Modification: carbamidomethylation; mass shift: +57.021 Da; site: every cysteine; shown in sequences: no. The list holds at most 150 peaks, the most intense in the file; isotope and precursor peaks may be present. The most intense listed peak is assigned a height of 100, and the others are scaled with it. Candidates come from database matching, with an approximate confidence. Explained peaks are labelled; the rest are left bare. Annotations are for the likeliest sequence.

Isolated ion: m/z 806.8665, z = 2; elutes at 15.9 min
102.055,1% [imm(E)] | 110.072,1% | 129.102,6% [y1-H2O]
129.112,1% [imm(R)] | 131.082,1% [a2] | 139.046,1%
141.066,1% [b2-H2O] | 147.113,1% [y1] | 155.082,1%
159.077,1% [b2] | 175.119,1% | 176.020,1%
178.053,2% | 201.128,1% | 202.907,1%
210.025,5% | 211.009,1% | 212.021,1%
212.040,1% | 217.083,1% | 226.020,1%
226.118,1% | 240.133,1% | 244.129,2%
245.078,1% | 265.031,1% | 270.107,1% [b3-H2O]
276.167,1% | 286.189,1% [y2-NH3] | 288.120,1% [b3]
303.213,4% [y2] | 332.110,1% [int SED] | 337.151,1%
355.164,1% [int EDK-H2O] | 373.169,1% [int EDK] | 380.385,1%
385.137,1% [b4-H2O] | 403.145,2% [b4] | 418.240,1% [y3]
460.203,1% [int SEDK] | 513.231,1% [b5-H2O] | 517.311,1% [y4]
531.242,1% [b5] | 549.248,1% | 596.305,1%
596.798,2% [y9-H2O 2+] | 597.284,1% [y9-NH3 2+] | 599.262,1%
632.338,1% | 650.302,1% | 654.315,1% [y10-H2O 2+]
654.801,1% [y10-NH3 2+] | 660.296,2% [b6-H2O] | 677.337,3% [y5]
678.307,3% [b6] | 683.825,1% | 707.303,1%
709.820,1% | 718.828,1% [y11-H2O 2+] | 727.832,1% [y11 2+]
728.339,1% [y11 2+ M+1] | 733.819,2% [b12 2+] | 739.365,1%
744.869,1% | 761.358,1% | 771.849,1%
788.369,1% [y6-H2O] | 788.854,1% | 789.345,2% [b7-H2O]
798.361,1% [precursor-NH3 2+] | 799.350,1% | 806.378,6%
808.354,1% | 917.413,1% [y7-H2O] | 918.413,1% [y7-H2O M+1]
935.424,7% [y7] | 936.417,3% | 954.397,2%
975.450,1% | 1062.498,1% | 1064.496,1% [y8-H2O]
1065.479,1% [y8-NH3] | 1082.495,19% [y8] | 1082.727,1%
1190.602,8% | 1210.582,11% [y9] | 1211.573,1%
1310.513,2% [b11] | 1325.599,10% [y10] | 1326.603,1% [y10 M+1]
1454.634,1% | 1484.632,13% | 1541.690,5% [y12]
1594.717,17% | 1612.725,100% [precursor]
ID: ASEDKFEECVDRK [confident]
Elemental formula: C66H105N19O26S; Precursor mass error: -0.9 ppm; Intensity explained: 73%; Backbone bonds with an ion: 11 of 12; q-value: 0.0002; From protein: Choice-of-anchor A domain-containing protein (ACA1_164810, L8GRM4); Protein's organism: Acanthamoeba castellanii; Precursor neutral mass: 1611.718 Da; Stretches of unproven order: none

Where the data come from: The sample comes from Acanthamoeba castellanii str. Neff. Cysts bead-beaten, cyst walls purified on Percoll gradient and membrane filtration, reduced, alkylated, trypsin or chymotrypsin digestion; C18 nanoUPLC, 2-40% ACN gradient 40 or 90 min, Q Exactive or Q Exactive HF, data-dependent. Recorded for this sample: strain: Neff; material: purified mature cyst walls. The proteins had been digested by trypsin.